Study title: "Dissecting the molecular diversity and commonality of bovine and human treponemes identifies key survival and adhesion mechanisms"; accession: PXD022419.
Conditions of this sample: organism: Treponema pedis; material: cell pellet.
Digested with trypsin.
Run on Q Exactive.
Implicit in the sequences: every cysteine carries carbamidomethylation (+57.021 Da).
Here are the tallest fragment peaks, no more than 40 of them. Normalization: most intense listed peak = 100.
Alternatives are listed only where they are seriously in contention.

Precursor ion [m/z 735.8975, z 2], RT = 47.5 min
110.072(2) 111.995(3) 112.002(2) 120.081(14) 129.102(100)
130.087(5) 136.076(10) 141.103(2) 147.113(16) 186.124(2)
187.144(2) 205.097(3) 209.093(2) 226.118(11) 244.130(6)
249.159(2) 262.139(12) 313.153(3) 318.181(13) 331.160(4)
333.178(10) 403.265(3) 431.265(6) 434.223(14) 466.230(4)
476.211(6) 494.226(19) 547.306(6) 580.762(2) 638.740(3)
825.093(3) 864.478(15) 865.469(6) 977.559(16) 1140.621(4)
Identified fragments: 120.08 is imm. F | 129.10 is y1-H2O | 130.09 is y1-NH3 | 136.08 is imm. Y | 147.11 is y1 | 205.10 is int(GF) | 244.13 is y2-H2O | 262.14 is y2 | 313.15 is b3-H2O | 318.18 is int(IGF) | 331.16 is b3 | 333.18 is y3 | 431.27 is int(IGFI) | 434.22 is y4 | 466.23 is a4 | 476.21 is b4-H2O | 494.23 is b4 | 547.31 is y5 | 864.48 is y8 | 977.56 is y9 | 1140.62 is y10
Possible peptides:
#1 SDKYIGFIITADK [confident, 99%]
Molecular formula: C68H107N15O21; Theoretical neutral mass: 1469.7766 Da; Precursor mass error: +2.6 ppm; Intensity explained: 86%; Measured neutral mass: 1469.780 Da; Stretches of unproven order: S1-K3, G6-I8